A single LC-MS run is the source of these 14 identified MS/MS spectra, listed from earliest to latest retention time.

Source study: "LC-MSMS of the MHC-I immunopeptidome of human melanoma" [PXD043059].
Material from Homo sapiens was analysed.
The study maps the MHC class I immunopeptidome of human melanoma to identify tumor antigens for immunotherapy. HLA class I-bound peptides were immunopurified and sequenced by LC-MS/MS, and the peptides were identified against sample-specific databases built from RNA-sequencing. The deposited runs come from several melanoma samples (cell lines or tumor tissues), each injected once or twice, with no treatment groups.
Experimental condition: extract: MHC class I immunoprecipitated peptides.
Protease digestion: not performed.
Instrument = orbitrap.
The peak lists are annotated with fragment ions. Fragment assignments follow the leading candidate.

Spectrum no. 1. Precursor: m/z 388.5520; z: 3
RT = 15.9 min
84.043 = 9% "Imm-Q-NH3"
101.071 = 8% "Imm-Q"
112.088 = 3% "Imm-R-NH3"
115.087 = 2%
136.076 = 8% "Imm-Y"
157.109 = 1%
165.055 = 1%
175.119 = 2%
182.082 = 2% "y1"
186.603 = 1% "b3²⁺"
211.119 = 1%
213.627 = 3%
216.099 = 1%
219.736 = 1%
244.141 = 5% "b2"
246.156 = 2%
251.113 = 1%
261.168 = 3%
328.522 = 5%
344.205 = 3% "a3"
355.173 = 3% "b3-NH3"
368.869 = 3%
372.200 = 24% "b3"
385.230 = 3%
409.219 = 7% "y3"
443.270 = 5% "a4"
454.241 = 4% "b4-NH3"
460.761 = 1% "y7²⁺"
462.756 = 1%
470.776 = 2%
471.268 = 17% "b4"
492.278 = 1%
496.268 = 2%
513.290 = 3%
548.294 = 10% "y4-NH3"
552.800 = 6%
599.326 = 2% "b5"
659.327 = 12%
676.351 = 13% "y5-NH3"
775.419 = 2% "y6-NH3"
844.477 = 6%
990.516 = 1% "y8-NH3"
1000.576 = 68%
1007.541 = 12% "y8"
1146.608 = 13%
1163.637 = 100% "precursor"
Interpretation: RSQVQRARY 0.99
Precursor error: +1.9 ppm | Organism: Homo sapiens | Measured neutral mass: 1162.634 Da

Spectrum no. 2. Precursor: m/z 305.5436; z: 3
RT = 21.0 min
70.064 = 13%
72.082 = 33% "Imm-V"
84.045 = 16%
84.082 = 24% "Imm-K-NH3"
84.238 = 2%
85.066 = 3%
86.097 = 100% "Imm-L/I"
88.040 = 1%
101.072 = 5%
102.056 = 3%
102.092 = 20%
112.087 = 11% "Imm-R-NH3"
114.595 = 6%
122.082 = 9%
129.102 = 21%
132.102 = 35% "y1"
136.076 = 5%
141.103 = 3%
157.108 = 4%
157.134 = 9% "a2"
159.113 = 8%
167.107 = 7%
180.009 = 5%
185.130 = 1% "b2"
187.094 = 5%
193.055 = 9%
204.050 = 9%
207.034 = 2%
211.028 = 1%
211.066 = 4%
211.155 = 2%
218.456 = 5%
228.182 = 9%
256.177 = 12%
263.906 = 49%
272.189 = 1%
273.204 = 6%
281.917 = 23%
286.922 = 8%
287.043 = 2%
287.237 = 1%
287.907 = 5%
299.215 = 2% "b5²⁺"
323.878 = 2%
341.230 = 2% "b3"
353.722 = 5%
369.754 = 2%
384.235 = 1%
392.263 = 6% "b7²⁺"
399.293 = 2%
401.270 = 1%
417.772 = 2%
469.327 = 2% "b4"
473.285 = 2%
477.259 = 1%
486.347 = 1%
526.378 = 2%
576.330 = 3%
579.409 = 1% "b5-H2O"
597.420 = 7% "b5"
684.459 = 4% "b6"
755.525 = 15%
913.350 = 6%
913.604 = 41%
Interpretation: ALRKKSVL 0.99
Precursor error: +1.8 ppm | Organism: Homo sapiens | Measured neutral mass: 913.609 Da

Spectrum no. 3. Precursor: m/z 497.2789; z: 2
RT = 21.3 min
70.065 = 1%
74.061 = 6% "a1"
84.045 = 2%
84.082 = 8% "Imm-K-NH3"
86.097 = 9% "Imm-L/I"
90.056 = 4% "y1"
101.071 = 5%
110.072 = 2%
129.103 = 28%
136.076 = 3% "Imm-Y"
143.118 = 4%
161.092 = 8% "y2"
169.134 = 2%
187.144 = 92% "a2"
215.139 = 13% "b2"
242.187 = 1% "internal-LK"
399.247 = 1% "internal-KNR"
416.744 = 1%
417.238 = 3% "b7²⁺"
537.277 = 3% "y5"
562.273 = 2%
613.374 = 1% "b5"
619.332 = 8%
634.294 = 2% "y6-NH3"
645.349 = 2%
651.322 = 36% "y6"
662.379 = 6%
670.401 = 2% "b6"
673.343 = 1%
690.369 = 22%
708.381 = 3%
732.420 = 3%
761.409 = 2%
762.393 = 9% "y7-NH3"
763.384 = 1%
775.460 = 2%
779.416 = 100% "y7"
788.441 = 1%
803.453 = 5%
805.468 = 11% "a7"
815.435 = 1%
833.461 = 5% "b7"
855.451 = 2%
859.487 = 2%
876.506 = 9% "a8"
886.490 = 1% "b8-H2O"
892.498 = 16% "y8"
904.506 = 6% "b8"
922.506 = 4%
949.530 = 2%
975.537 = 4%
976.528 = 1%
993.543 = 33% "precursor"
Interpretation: TLKNRGYAA 0.99
Precursor error: +2.9 ppm | Measured neutral mass: 992.543 Da

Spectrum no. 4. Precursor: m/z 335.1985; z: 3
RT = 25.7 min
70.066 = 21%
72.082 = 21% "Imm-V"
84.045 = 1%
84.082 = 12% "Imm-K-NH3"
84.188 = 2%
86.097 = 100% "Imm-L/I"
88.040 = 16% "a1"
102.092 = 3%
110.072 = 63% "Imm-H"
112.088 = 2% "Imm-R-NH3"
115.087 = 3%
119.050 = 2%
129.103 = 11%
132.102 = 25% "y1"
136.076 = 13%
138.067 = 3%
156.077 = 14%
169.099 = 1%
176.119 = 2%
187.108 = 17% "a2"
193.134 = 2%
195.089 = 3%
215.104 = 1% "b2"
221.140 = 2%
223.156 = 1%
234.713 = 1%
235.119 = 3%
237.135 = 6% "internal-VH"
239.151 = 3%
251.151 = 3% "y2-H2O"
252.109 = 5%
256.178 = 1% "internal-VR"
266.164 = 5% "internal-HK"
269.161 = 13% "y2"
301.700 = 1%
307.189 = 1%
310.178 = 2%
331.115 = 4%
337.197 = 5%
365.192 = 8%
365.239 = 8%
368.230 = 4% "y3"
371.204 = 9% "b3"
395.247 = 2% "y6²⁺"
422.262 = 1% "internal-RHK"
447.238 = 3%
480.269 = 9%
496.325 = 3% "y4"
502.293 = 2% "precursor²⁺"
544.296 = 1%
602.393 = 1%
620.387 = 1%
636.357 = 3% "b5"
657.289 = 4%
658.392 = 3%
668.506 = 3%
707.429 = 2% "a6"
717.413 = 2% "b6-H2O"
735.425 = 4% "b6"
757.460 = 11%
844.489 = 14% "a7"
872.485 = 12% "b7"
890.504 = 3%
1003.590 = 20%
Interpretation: DVRHKVHL 0.99
Precursor error: +1.4 ppm | Organism: Homo sapiens | Measured neutral mass: 1002.574 Da

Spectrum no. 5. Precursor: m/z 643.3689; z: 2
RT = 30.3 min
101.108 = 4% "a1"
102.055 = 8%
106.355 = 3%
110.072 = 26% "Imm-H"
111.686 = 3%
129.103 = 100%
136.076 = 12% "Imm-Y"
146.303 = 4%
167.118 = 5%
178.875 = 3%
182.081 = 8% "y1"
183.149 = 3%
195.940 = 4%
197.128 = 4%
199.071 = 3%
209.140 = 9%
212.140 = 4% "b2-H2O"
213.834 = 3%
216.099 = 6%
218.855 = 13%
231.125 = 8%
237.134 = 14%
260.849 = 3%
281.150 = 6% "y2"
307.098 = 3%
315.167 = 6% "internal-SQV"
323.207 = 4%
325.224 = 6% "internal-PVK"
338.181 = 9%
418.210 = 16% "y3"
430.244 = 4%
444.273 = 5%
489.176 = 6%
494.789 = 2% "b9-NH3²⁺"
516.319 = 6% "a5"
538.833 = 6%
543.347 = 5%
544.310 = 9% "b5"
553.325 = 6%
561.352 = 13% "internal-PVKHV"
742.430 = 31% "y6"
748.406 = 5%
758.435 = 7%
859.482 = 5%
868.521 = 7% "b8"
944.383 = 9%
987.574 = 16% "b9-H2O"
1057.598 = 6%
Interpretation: KTSQVPVKHVY 0.90
Precursor error: +3.3 ppm | Organism: Homo sapiens | Measured neutral mass: 1284.723 Da

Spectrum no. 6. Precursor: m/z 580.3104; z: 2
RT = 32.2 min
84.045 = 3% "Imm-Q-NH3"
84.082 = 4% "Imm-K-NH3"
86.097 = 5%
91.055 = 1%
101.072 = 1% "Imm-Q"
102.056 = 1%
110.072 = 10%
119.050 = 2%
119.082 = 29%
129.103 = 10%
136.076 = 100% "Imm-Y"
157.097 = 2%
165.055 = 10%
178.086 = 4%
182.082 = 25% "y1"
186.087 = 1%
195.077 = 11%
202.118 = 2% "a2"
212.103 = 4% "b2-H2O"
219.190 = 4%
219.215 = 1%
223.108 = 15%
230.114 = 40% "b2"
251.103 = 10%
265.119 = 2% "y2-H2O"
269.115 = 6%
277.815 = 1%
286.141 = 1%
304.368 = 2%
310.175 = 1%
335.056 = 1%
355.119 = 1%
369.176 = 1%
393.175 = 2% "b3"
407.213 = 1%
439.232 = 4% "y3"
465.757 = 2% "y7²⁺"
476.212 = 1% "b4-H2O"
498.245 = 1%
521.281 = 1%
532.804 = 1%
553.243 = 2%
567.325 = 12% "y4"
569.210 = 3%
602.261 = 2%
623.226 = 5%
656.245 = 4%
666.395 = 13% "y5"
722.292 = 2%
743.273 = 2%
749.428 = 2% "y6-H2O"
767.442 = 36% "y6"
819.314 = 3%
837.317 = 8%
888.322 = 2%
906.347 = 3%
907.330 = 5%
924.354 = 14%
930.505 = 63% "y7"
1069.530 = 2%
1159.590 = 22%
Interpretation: TQYTVKRTY 0.99
Precursor error: +2.5 ppm | Organism: Homo sapiens | Measured neutral mass: 1158.606 Da

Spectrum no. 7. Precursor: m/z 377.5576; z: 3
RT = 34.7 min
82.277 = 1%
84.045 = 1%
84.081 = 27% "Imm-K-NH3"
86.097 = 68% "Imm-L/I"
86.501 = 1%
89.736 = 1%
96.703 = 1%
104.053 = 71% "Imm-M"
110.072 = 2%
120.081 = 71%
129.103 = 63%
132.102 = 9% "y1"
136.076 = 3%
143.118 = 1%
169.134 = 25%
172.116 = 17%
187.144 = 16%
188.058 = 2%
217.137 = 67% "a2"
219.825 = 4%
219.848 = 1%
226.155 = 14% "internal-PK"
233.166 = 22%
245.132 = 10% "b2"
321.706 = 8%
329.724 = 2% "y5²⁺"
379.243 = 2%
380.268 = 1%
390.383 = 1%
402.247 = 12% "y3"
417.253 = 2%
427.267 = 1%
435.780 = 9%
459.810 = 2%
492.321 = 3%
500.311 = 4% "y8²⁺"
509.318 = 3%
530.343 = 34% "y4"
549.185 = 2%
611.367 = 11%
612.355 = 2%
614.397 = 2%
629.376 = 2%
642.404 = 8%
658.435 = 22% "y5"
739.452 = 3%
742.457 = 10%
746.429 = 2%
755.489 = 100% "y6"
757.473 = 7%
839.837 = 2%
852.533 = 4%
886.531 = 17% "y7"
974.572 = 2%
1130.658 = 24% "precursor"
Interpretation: MLMPKKNRI 0.99
Precursor error: +4.0 ppm | Measured neutral mass: 1129.651 Da

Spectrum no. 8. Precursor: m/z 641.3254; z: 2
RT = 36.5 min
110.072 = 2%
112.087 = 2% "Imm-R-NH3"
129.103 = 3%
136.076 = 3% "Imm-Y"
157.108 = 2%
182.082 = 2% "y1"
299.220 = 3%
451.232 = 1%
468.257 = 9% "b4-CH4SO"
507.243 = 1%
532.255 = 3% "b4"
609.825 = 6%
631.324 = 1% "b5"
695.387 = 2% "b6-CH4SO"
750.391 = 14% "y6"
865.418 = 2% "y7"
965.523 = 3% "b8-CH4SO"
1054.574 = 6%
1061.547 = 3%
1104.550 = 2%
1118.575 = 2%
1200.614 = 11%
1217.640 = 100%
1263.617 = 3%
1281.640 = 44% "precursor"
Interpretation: RM[Oxidation]IDVQNRAY 0.90
Precursor error: +5.2 ppm | Organism: Homo sapiens | Measured neutral mass: 1280.636 Da

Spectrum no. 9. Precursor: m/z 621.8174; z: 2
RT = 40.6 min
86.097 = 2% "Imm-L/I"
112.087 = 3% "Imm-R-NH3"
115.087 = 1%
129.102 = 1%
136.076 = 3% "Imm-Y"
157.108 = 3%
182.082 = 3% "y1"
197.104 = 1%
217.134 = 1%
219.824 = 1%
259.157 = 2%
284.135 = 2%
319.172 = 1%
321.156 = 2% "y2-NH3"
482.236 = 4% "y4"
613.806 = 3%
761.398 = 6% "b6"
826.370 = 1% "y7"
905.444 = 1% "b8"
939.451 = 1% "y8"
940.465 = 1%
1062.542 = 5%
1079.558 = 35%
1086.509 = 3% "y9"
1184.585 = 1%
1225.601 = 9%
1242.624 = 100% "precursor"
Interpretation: RFINTESGRY 0.90
Precursor error: +4.0 ppm | Organism: Homo sapiens | Measured neutral mass: 1241.620 Da

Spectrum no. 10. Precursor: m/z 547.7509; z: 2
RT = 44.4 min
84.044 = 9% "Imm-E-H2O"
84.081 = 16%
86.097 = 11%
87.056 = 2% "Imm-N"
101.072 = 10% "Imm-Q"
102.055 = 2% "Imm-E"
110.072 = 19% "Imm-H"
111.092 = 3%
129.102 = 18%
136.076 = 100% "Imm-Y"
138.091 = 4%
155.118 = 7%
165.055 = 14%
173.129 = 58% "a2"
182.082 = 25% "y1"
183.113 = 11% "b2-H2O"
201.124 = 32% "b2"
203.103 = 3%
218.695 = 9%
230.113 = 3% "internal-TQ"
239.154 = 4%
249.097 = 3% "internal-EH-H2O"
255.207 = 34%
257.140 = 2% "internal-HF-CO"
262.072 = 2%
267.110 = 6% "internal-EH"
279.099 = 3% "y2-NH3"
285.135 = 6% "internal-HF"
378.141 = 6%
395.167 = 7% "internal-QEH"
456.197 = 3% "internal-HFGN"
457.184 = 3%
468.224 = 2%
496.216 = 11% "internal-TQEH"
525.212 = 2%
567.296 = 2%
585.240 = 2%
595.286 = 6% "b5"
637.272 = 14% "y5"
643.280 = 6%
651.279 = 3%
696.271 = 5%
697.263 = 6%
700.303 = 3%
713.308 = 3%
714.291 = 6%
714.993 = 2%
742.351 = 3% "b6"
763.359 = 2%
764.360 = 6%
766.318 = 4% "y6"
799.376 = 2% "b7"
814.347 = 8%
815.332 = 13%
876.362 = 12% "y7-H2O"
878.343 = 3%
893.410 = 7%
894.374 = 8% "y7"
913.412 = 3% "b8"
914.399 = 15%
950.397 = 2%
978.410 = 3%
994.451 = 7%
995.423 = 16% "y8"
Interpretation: VTQEHFGNY 0.99
Precursor error: +4.0 ppm | Organism: Homo sapiens | Measured neutral mass: 1093.487 Da

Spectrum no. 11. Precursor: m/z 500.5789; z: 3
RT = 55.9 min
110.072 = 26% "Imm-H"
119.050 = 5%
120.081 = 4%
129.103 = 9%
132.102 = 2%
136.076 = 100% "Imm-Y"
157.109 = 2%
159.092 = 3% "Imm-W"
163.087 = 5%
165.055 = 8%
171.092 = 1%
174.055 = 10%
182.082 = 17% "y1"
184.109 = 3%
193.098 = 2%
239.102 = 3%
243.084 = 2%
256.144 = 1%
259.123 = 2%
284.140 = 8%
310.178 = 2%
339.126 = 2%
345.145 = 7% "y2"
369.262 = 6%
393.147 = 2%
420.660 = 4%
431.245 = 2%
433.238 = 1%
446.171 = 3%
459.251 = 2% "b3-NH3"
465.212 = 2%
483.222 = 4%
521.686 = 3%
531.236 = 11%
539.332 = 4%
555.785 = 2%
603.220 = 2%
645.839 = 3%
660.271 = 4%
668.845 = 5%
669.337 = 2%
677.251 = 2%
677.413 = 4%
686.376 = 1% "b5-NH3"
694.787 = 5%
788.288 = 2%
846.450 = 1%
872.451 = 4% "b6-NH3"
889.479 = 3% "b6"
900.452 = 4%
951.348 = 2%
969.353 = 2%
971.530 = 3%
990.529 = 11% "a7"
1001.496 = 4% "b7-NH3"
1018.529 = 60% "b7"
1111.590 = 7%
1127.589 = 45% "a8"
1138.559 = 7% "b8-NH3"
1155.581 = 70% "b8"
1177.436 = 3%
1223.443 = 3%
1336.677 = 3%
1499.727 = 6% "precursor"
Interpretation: RYRNLWEHYY 0.90
Precursor error: +2.9 ppm | Organism: Homo sapiens | Measured neutral mass: 1498.715 Da

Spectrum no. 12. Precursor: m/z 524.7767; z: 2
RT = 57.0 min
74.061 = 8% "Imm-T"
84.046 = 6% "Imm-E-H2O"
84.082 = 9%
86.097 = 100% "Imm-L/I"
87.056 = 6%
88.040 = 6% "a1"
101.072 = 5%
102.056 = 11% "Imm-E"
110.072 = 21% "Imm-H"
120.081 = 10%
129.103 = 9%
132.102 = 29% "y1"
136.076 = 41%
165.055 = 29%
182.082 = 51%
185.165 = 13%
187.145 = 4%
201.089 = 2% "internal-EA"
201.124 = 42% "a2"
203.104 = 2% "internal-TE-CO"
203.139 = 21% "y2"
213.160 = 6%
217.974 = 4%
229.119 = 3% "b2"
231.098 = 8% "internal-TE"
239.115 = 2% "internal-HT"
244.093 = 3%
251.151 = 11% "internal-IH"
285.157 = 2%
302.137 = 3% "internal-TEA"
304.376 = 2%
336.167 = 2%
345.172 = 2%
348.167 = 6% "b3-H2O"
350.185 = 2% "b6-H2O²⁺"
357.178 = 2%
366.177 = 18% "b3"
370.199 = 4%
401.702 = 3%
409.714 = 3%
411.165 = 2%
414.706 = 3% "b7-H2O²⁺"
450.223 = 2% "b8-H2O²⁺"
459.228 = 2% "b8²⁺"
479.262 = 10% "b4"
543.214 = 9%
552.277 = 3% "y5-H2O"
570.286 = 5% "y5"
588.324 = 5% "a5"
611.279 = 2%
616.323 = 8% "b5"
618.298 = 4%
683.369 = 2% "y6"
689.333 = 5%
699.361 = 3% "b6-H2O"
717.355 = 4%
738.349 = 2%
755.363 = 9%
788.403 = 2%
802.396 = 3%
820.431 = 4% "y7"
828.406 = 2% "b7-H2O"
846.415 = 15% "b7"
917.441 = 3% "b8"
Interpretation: DIHLHTEAL 0.99
Precursor error: +3.8 ppm | Organism: Homo sapiens | Measured neutral mass: 1047.539 Da

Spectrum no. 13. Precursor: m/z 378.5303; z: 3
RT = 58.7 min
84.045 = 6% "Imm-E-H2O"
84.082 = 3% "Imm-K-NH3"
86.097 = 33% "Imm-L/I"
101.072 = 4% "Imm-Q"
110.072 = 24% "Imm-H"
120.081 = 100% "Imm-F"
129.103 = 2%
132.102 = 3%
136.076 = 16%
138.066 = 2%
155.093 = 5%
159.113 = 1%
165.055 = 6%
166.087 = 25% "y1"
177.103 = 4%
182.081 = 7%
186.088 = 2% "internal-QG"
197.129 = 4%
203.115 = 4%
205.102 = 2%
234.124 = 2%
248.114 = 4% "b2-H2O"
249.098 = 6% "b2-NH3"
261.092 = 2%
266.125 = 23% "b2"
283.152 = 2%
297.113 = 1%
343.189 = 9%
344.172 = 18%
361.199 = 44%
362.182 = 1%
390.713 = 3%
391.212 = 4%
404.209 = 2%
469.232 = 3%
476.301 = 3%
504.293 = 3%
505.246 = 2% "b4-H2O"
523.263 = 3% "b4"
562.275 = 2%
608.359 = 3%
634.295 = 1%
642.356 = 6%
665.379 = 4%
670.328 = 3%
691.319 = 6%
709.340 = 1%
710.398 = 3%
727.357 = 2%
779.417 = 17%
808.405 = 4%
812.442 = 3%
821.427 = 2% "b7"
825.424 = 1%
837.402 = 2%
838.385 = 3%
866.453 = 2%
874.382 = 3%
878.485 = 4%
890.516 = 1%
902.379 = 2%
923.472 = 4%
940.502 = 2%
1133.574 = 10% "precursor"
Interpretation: HQKEIQGFF 0.98
Precursor error: +2.2 ppm | Measured neutral mass: 1132.569 Da

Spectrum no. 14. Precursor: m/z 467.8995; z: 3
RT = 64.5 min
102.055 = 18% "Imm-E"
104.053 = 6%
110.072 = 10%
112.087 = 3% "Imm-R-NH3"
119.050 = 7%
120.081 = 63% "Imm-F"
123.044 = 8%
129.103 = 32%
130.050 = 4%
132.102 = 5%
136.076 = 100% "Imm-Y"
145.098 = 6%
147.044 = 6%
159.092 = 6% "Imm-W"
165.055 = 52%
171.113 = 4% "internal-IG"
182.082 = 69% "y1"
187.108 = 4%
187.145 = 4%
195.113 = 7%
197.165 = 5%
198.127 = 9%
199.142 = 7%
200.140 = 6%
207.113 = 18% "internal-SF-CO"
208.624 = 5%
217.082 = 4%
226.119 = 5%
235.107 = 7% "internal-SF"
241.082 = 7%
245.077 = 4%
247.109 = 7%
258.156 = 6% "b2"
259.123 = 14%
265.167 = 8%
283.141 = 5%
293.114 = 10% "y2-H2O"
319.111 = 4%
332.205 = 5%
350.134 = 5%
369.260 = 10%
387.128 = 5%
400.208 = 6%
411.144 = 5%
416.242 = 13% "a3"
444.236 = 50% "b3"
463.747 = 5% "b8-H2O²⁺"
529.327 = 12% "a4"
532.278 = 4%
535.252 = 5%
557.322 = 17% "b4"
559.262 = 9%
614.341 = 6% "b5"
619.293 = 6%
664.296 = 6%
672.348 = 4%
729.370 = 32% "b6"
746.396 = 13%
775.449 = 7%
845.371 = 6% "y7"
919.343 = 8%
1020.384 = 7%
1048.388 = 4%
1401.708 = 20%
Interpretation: RTWIGDKSFEY 0.99
Precursor error: +3.0 ppm | Organism: Homo sapiens | Measured neutral mass: 1400.677 Da